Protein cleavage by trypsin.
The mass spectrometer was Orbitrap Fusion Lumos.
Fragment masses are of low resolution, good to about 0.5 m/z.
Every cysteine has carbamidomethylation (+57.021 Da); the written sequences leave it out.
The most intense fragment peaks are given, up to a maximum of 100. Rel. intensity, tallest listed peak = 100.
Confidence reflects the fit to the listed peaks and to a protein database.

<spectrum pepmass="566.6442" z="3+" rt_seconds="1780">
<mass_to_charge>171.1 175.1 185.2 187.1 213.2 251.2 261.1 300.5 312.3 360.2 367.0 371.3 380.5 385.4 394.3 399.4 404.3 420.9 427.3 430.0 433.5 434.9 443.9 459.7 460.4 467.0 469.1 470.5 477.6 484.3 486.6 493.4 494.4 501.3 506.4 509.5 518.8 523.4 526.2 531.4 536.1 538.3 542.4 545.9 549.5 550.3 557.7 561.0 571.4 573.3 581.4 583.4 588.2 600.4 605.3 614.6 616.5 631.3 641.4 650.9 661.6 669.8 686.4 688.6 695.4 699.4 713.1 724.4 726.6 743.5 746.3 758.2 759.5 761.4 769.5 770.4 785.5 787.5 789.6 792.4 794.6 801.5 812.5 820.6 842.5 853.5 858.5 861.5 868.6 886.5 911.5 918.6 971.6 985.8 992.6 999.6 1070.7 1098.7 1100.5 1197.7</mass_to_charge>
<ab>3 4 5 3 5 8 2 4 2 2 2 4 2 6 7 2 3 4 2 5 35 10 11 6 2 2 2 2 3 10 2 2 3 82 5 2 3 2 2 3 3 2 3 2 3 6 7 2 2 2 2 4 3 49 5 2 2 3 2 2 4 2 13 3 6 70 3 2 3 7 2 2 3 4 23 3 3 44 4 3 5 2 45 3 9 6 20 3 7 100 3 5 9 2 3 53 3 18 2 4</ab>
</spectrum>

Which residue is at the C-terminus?
R, that is, arginine.

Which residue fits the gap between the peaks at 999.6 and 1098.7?
The gap is 99.1, which matches valine (V), residue mass 99.1.

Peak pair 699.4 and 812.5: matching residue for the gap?
Peak-to-peak difference 113.1; matches leucine or isoleucine (L/I), residue mass 113.1.

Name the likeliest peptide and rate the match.
LRDVSDTVIVVPNDR
Reliability: 99%

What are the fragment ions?
886.5 b8
501.3 y4
699.4 y6
999.6 b9
600.4 y5
812.5 y7
787.5 b7
769.5 b7-H2O
858.5 a8
1098.7 b10
686.4 b6
443.9 b8++
434.9 b8-H2O++
484.3 b4 or y4-NH3
971.6 a9
394.3 b7++
175.1 y1
1197.7 b11
911.5 y8
404.3 y3
571.4 b5

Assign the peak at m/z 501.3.
The ion observed at m/z 501.3 is y4. It represents the last 4 residues (PNDR), charge 1+.

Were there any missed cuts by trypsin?
Cleavage did not occur after R2; the total is 1.

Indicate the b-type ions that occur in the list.
b5, b6, b7, b8, b9, b10 and b11.

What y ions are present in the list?
y1, y3, y4, y5, y6, y7 and y8.